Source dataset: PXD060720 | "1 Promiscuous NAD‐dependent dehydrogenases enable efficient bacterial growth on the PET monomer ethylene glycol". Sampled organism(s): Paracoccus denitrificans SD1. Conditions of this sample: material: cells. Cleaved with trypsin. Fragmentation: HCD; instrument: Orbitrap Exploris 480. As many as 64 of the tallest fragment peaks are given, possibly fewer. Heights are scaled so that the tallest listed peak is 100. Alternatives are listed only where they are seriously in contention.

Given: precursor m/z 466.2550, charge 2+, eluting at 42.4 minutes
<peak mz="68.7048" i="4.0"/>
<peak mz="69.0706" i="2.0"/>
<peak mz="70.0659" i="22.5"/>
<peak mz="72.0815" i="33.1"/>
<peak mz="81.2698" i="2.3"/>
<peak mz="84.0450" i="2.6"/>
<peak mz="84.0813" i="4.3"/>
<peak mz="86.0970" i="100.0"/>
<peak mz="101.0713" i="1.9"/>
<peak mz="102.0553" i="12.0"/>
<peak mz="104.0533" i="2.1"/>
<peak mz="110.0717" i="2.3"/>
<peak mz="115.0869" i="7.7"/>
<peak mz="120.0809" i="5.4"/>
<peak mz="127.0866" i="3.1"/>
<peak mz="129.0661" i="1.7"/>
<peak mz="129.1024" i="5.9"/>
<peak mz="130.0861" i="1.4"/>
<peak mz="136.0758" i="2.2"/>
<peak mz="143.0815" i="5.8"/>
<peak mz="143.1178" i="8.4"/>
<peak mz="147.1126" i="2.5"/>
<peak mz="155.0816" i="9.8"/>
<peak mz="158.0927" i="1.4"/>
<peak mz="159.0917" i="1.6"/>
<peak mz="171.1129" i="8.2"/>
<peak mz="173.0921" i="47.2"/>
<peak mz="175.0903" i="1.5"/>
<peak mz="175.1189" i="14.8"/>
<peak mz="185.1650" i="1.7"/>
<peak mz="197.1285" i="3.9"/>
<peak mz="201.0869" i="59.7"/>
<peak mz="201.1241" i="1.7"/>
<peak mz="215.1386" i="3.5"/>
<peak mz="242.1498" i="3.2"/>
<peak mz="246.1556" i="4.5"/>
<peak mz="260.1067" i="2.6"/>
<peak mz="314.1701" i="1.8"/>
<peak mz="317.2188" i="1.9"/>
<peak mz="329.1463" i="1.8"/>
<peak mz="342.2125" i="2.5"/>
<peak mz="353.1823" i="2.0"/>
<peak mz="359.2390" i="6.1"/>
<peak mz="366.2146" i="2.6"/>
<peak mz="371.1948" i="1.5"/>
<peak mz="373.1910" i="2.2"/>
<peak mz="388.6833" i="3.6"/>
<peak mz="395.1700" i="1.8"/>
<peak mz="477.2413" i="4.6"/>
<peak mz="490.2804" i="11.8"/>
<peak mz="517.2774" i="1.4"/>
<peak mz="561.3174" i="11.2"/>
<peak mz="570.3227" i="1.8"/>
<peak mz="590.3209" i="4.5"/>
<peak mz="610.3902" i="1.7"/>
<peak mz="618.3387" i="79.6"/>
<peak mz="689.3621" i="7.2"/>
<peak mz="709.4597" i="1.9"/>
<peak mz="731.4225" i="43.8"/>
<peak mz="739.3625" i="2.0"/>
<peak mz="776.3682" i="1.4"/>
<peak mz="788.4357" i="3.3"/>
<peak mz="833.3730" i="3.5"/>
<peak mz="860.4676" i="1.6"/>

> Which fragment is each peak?
86.0970 immonium L/I
618.3387 y6
201.0869 b2
173.0921 a2
731.4225 y7
175.1189 y1
102.0553 immonium E
490.2804 y4
561.3174 y5
143.1178 internal IG-CO
171.1129 internal IG
359.2390 y3
246.1556 y2
242.1498 internal IGA
260.1067 internal GAM
84.0450 immonium E-H2O
366.2146 y7^2+
342.2125 y3-NH3
373.1910 internal IGAM
104.0533 immonium M
353.1823 b4-H2O
101.0713 internal GA-CO
314.1701 b3
129.0661 internal GA
860.4676 y8
371.1948 b4
158.0927 y1-NH3

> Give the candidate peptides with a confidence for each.
AEIGAMLAR
Confidence in the match: almost certain
Alternative assignments: none found
Probably mixed in: LLKPSAVVINTSR [z=3] - y4 477.2413, y5 590.3209, b6 610.3902, b7 709.4597